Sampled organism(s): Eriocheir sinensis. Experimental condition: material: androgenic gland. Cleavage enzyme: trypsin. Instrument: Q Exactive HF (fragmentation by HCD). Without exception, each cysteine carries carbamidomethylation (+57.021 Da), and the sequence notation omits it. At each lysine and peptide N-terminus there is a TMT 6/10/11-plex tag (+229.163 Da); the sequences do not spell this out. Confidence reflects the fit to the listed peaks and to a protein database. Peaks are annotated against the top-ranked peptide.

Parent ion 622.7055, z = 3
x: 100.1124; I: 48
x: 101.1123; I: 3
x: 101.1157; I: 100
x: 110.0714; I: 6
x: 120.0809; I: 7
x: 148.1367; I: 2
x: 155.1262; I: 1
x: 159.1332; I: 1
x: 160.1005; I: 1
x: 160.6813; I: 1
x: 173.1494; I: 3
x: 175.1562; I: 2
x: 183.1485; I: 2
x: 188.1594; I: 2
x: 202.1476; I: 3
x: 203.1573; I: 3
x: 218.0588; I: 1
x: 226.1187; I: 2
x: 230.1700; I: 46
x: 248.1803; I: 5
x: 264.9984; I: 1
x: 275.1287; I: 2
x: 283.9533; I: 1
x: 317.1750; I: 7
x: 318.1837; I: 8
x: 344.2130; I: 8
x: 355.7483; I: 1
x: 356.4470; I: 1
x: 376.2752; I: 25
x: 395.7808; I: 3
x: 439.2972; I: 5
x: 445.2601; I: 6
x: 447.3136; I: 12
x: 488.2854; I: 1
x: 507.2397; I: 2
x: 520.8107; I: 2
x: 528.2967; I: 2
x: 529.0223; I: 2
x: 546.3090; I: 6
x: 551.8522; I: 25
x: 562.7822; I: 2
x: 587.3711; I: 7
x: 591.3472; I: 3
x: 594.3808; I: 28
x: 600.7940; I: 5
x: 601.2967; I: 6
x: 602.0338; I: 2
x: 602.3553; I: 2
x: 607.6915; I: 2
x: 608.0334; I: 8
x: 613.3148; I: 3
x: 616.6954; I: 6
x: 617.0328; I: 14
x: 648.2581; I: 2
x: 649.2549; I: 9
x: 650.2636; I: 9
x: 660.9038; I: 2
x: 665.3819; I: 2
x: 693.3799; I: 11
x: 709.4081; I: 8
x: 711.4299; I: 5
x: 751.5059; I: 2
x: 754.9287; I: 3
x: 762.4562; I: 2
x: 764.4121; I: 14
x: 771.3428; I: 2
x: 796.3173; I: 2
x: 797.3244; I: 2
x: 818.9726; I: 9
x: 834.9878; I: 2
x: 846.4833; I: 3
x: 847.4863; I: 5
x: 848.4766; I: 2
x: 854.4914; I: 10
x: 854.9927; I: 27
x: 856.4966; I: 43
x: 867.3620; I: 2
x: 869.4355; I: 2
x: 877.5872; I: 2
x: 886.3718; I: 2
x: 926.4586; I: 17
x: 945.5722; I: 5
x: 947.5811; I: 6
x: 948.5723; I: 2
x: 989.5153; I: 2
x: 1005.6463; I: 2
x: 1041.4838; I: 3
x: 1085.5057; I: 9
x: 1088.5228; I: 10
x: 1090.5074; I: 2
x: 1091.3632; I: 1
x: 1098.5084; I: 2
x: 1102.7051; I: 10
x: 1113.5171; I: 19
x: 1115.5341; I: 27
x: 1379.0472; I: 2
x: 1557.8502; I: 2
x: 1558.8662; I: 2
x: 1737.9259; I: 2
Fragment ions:
* 376.2752 = y1
* 395.7808 = y3++
* 877.5872 = y4
* 439.2972 = y4++
* 1005.6463 = y5
* 1102.7051 = y6
* 551.8522 = y6++
* 587.3711 = y7++
* 660.9038 = y8++
* 711.4299 = y9++
* 344.2130 = b1
* 445.2601 = b2
* 546.3090 = b3
* 693.3799 = b4
* 764.4121 = b5
* 528.2967 = b3-H2O
* 665.3819 = a4
* 617.0328 = p-NH3+++
* 120.0809 = imm F
* 230.1700 = whole tag
Possible sequences: {"NTTFAPQSGKK": "near certain, 99%"}
Calculated mass: 1865.0979 Da
Precursor mass error: -1.7 ppm
Backbone bonds with an ion: 9 of 10
From protein: Voltage-dependent anion-selective channel (D9IG67)
Neutral mass: 1865.095 Da
Order not shown by the fragments: G9-K10